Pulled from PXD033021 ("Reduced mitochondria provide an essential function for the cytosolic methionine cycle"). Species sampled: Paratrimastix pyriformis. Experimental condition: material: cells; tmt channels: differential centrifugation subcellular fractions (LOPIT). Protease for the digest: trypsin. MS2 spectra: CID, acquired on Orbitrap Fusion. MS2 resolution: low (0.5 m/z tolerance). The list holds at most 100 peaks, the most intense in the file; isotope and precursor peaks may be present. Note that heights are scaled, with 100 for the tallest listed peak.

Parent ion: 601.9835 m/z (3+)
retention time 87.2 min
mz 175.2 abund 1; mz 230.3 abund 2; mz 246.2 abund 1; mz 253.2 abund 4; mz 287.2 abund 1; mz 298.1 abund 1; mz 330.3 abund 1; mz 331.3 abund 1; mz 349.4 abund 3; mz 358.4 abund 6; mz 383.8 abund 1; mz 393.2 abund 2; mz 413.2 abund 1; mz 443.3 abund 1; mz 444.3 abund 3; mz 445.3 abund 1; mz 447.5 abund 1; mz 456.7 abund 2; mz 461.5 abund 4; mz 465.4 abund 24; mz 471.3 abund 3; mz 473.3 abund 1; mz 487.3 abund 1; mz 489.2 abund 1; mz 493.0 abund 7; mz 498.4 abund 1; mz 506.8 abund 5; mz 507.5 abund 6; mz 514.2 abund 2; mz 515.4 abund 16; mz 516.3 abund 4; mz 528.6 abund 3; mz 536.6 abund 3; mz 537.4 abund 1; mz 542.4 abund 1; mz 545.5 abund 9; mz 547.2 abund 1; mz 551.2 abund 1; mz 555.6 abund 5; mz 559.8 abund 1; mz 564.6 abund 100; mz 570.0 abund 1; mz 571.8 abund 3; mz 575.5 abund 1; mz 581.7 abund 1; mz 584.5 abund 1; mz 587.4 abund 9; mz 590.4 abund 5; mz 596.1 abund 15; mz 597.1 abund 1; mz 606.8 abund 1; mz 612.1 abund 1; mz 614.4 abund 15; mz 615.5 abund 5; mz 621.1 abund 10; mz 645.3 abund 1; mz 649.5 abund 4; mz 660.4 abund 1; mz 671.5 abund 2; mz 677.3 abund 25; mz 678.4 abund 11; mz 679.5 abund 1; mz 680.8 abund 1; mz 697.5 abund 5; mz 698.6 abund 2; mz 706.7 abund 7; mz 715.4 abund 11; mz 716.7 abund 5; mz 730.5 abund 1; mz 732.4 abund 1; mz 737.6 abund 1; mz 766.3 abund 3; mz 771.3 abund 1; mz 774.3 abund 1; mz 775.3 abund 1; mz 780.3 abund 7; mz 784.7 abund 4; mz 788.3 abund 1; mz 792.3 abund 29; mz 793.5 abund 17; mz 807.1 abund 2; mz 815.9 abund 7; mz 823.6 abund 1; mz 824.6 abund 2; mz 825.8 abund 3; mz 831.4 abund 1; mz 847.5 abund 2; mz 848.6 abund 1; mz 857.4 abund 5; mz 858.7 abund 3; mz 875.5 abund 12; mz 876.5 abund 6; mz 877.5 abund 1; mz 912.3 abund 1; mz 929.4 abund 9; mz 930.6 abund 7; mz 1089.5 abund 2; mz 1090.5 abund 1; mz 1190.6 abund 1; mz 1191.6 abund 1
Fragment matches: 677.3 y6; 792.3 y7 +D; 929.4 y8 +H; 465.4 y8 2+; 545.5 y9 2+ +C(cam); 444.3 b2 +(tmt)-TL; 515.4 b3 +A; 614.4 b4 +V; 715.4 b5 +T; 875.5 b6 +C(cam); 506.8 b7 2+ +H; 564.6 b8 2+ +D; 621.1 b9 2+ +L; 649.5 b10 2+ +G; 857.4 b6-H2O; 847.5 a6; 445.3 b2 13C; 516.3 b3 13C; 615.5 b4 13C; 678.4 y6 13C; 793.5 y7 13C; 876.5 b6 13C
Leading candidate: (tmt)-TLAVTC(cam)HDLGNFAR
Certainty: near certain
Other possibilities: nothing close
Formula: C75[13C]4H127N22[15N]O23S
Precursor error: -0.8 ppm
Share of listed intensity explained: 63%
Backbone bonds with an ion: 9 of 13
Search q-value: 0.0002
Species: Paratrimastix pyriformis
Observed mass: 1802.929 Da